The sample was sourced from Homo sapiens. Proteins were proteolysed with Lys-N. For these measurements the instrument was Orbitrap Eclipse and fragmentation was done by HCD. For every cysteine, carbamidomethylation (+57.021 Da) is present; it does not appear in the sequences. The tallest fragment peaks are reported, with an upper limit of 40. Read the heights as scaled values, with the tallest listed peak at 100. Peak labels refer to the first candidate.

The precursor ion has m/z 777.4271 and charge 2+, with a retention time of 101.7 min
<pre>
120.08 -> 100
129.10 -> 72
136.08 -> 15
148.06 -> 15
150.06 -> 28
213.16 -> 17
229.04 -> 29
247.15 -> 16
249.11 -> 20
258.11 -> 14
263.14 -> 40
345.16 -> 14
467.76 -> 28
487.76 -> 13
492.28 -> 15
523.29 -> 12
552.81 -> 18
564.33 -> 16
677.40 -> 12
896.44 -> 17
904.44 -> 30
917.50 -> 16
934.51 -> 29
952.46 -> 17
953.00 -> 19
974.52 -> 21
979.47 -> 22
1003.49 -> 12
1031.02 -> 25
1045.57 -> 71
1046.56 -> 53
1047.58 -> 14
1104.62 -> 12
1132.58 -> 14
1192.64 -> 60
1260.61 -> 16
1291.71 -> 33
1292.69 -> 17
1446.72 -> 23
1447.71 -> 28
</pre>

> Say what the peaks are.
150.06 y1 +M | 263.14 y2 +L | 492.28 b4 | 917.50 b8 | 974.52 b9 +G | 487.76 b9²⁺ | 1045.57 b10 +A | 523.29 b10²⁺ | 1192.64 b11 +F | 1291.71 b12 +V | 1132.58 y11-NH3 | 213.16 internal VL | 120.08 imm(F) | 136.08 imm(Y)

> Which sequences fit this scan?
KLYSPSQIGAFVLM
Conf.: 0.90